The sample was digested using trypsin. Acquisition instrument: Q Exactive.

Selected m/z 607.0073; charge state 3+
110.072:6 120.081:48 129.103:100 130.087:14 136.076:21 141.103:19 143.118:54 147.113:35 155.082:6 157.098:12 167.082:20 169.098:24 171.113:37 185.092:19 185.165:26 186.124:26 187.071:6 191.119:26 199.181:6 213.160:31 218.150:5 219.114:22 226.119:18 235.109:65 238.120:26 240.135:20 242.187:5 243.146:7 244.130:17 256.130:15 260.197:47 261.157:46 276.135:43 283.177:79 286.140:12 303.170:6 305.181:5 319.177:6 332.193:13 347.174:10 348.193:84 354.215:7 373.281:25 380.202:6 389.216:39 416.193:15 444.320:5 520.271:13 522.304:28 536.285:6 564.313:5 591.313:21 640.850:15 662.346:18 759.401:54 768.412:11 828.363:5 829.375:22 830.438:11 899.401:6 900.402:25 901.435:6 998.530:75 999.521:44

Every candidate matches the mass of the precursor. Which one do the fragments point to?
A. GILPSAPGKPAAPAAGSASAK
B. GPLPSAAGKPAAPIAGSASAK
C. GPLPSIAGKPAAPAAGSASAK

Pick A, GILPSAPGKPAAPAAGSASAK.

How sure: near certain
Ions assigned: y1-H2O at 129.103 | y1-NH3 at 130.087 | a2 at 143.118 | y1 at 147.113 | b2 at 171.113 | y2 at 218.150 | int. APG at 226.119 | int. PSA-H2O at 238.120 | int. PAA at 240.135 | int. PSA at 256.130 | int. PGK at 283.177 | y3 at 305.181 | int. APGK at 354.215 | y9 2+ at 380.202 | y6 at 520.271 | b12-NH3 2+ at 522.304 | y7 at 591.313 | y15 2+ at 640.850 | y8 at 662.346 | y9 at 759.401 | y18 2+ at 768.412 | y10 at 830.438 | y12 at 998.530